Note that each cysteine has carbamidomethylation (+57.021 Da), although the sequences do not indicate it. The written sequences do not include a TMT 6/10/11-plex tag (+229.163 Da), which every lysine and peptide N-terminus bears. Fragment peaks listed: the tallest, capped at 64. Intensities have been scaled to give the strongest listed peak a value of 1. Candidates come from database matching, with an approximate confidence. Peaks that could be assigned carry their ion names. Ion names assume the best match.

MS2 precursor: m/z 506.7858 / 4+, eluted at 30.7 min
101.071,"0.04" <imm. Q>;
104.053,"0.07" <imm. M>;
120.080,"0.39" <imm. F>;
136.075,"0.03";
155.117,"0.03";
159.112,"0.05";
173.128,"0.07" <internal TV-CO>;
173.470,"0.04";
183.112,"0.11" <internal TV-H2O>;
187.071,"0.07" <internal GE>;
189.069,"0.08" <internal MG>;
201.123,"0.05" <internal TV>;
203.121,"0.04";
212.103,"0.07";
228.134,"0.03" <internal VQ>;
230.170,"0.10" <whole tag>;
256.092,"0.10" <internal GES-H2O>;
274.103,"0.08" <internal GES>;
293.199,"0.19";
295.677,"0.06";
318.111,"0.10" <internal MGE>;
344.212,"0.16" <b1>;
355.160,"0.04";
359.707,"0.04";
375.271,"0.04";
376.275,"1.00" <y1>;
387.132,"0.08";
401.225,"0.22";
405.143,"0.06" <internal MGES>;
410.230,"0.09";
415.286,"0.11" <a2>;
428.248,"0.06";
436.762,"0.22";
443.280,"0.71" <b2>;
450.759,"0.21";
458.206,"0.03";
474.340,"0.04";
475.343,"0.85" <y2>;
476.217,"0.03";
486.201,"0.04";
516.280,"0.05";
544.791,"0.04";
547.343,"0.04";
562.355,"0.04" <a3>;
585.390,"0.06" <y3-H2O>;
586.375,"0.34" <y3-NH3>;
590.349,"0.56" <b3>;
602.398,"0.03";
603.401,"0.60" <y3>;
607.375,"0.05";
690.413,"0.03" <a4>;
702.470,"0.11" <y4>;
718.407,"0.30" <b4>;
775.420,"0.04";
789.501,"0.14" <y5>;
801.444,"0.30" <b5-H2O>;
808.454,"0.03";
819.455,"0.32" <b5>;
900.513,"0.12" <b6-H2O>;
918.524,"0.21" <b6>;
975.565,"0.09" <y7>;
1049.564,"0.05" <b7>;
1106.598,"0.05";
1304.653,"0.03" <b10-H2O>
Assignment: NVFQTVMGESVQVK 99%
PTMs: only the fixed ones
Theoretical neutral mass: 2023.1178 Da
Cleavages seen: 12 of 13
Protein match: RRM domain-containing protein (CTHT_0055850, G0SC42)
Location: 59-72
Species: Chaetomium thermophilum
Neutral mass: 2023.114 Da
Residues the ladder does not order: G8-E9

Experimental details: Derived from Thermochaetoides thermophila. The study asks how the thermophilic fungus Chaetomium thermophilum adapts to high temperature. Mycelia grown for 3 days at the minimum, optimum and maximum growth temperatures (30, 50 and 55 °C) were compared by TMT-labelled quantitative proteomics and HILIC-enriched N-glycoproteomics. Sample conditions: strain: CGMCC 3.17990; material: mycelium; medium: CCM medium; time: 3 days growth; temperature: 30, 50 and 55 °C mixed in one TMT set; fraction: 18. Digested with trypsin. The peptide ions were fragmented by HCD; the mass spectrometer was Q Exactive Plus.